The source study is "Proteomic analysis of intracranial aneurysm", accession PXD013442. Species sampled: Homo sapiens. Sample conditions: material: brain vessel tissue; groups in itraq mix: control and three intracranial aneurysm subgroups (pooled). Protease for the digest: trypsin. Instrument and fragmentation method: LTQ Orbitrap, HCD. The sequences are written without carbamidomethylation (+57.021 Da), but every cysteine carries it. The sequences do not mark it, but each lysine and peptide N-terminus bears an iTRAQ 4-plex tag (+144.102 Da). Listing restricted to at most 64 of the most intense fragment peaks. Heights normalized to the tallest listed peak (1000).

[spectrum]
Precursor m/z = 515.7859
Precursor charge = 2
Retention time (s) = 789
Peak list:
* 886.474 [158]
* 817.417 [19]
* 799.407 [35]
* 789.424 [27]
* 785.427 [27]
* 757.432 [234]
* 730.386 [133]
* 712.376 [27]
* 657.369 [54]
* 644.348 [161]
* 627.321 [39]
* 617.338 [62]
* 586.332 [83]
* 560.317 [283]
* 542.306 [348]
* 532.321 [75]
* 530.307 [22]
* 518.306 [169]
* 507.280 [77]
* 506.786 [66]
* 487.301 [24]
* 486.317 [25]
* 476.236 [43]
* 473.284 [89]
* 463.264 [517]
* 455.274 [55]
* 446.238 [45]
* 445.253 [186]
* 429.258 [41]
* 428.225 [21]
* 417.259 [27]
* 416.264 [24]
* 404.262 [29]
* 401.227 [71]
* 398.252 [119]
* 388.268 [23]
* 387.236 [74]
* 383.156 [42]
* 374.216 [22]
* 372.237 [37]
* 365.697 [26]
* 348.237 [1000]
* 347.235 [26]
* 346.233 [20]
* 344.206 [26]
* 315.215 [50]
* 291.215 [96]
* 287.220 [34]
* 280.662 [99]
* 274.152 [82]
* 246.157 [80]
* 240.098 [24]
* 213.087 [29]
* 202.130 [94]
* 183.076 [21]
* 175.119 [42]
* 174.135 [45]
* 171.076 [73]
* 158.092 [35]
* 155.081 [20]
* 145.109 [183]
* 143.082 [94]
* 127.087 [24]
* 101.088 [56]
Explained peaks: 145.109 intact tag; 158.092 y(1)-NH3; 175.119 y(1); 246.157 y(2); 274.152 b(1); 374.216 y(3); 387.236 b(2); 428.225 y(4)-NH3; 445.253 y(4); 487.301 a(3); 506.786 precursor-H2O++; 507.280 precursor-NH3++; 586.332 b(4); 627.321 y(6)-NH3; 644.348 y(6); 657.369 b(5); 757.432 y(7); 785.427 b(6)
Leading candidate: ELQAAQAR
P(correct): 90%
Theoretical neutral mass: 1029.5689 Da
Error: -11.3 ppm
Intensity explained: 25%
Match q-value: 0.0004
Observed mass: 1029.557 Da
Order not fixed by the main ion series: Q3-A4